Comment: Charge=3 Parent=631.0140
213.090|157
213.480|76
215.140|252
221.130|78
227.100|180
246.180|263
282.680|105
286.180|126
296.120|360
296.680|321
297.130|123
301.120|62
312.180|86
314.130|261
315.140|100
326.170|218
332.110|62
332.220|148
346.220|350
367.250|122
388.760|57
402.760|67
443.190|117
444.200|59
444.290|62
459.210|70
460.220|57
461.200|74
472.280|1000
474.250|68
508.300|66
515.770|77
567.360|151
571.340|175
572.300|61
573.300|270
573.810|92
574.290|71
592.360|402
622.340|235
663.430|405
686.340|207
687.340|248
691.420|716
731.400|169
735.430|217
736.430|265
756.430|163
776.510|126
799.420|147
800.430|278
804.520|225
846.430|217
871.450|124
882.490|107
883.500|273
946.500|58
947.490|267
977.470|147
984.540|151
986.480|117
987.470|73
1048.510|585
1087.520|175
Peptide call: PLRPQVITDDGQVPEVK
Chance of being right: 0.99
Also possible: none
Mods: none
Elemental formula: C83H139N23O27
Cleavages seen: 10 of 16
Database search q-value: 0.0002
Measured neutral mass: 1890.020 Da
Stretches of unproven order: P1-R3, P4-Q5, G11-Q12, P14-E15, V16-K17
Peak assignments:
213.090|157 <none>
213.480|76 <none>
215.140|252 <none>
221.130|78 <none>
227.100|180 <none>
246.180|263 <y2+>
282.680|105 <none>
286.180|126 <y5++>
296.120|360 <none>
296.680|321 <b5++>
297.130|123 <none>
301.120|62 <none>
312.180|86 <none>
314.130|261 <none>
315.140|100 <none>
326.170|218 <internal VPE>
332.110|62 <internal TDD>
332.220|148 <none>
346.220|350 <b6++>
367.250|122 <b3+>
388.760|57 <none>
402.760|67 <b7++>
443.190|117 <none>
444.200|59 <none>
444.290|62 <none>
459.210|70 <none>
460.220|57 <none>
461.200|74 <none>
472.280|1000 <y4+>
474.250|68 <none>
508.300|66 <none>
515.770|77 <none>
567.360|151 <none>
571.340|175 <y5+>
572.300|61 <none>
573.300|270 <none>
573.810|92 <none>
574.290|71 <none>
592.360|402 <b5+>
622.340|235 <none>
663.430|405 <a6+>
686.340|207 <none>
687.340|248 <none>
691.420|716 <b6+>
731.400|169 <none>
735.430|217 <none>
736.430|265 <none>
756.430|163 <y7+>
776.510|126 <none>
799.420|147 <none>
800.430|278 <none>
804.520|225 <b7+>
846.430|217 <none>
871.450|124 <y8+>
882.490|107 <none>
883.500|273 <none>
946.500|58 <none>
947.490|267 <none>
977.470|147 <none>
984.540|151 <none>
986.480|117 <y9+>
987.470|73 <none>
1048.510|585 <none>
1087.520|175 <y10+>

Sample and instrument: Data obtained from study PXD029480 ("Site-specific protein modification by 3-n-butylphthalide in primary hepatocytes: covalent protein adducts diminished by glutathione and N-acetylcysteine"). This sample is of Rattus norvegicus origin. Peptides were produced with trypsin as the protease. Run on Q Exactive HF-X.